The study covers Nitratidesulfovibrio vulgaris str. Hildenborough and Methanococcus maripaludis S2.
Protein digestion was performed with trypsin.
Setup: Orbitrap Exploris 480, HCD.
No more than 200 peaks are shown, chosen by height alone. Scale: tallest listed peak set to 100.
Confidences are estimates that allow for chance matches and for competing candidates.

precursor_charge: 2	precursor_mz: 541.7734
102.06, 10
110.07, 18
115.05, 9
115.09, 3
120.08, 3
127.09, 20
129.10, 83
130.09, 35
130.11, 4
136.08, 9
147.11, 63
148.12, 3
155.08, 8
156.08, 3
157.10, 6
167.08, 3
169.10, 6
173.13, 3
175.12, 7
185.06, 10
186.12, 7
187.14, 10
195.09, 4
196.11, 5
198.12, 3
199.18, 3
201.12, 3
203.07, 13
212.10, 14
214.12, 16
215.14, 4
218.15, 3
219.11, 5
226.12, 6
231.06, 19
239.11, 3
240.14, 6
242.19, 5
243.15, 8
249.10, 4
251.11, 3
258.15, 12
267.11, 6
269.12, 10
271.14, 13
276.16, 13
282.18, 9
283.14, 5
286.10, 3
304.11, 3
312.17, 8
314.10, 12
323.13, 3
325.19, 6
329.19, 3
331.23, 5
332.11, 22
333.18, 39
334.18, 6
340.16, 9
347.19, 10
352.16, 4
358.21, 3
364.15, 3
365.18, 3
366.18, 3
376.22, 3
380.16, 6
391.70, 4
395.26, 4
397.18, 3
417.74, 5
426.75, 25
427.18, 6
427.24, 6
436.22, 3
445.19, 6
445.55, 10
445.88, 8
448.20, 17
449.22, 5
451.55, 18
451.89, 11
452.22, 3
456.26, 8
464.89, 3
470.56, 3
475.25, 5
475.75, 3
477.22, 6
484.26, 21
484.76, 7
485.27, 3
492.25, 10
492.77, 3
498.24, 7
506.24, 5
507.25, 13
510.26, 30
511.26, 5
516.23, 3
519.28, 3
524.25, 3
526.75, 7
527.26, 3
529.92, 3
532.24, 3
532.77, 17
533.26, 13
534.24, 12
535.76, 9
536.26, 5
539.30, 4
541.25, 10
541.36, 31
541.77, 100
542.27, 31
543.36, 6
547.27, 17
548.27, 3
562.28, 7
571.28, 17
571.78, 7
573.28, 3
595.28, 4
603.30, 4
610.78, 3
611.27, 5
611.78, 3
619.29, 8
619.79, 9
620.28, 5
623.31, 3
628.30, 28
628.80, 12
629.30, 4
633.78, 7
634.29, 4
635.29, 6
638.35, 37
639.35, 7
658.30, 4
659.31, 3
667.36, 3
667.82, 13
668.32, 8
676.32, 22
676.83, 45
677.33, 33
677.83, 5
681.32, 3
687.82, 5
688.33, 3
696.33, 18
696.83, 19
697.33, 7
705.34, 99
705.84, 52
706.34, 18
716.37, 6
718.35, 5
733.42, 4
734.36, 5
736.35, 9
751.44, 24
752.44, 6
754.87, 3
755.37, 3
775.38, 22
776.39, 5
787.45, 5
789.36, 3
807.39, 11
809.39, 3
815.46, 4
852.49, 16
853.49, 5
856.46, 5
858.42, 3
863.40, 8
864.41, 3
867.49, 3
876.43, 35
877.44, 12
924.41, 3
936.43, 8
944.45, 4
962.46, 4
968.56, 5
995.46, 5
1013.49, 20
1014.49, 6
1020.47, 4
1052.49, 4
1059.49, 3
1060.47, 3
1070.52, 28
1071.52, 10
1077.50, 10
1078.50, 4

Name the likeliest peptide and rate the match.
DDTLKYAEK
How sure: near certain, 99%

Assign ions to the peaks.
Imm-E	102.06
y1-H2O	129.10
y1-NH3	130.09
y1-H2O iso1	130.11
Imm-Y	136.08
y1	147.11
y1 iso1	148.12
a2	203.07
b2	231.06
y2-H2O	258.15
y2	276.16
a3	304.11
b3-H2O	314.10
b3	332.11
y3	347.19
YAE internal	364.15
y6++	376.22
y7-H2O++	417.74
y7++	426.75
b4-H2O	427.18
b4	445.19
y8-H2O++	475.25
y8-NH3++	475.75
y8++	484.26
y8++ iso1	484.76
y4	510.26
y4 iso1	511.26
precursor-H2O++	532.77
precursor++	541.77
y5	638.35
y5 iso1	639.35
b6-H2O	718.35
y6-H2O	733.42
b6	736.35
y6	751.44
y6 iso1	752.44
b7	807.39
y7	852.49
y7 iso1	853.49
b8	936.43
Likely interfering peptide: GGVGPNAGHTVEVDGEK (3+, m/z 541.60): b2 115.05, b3 214.12, b4 271.14, y3 333.18, y4 448.20, y5 547.27, y6 676.32, y7 775.38, y8 876.43, y9 1013.49, y10 1070.52